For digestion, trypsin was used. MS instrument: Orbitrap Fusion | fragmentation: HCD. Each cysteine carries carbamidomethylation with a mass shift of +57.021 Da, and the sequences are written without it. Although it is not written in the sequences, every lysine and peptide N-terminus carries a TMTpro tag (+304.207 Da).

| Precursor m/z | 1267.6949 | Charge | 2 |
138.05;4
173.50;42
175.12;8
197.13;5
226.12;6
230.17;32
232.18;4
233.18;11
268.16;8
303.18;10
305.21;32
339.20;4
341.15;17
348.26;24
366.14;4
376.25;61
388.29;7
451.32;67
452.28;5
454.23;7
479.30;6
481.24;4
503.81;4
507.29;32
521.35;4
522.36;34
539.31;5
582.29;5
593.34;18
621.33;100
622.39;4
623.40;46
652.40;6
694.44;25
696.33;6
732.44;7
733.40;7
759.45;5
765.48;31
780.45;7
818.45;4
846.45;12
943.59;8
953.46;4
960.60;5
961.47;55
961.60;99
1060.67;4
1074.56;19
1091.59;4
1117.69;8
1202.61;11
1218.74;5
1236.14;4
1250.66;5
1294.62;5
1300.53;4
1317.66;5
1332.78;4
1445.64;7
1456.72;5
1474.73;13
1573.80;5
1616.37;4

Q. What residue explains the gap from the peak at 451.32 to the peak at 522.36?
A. gap=71.04; residue=alanine (A); residue mass=71.04

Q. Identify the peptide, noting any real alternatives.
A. AMNPQDLQNTGVPVAATAK
Match confidence: 99%

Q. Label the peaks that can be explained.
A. 197.13 int VP | 226.12 int PQ | 268.16 int PVA | 305.21 cleaved tag | 339.20 int PVAA | 341.15 int PQD | 348.26 a1 | 376.25 b1 | 451.32 y1 | 454.23 int PQDL | 479.30 a2 | 507.29 b2 | 522.36 y2 | 582.29 int PQDLQ | 593.34 a3 | 621.33 b3 | 623.40 y3 | 694.44 y4 | 696.33 int PQDLQN | 765.48 y5 | 818.45 a5 | 846.45 b5 | 943.59 y7-18 | 961.47 b6 | 961.60 y7 | 1060.67 y8 | 1074.56 b7 | 1117.69 y9 | 1202.61 b8 | 1218.74 y10 | 1332.78 y11 | 1456.72 b11-18 | 1474.73 b11 | 1573.80 b12

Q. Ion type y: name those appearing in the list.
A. y1, y2, y3, y4, y5, y7, y8, y9, y10 and y11.

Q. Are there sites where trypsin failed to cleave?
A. No missed sites.

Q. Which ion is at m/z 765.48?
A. Ion y5 is the peak at m/z 765.48: the last 5 residues (AATAK), charge 1+.

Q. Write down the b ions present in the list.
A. b1, b2, b3, b5, b6, b7, b8, b11 and b12.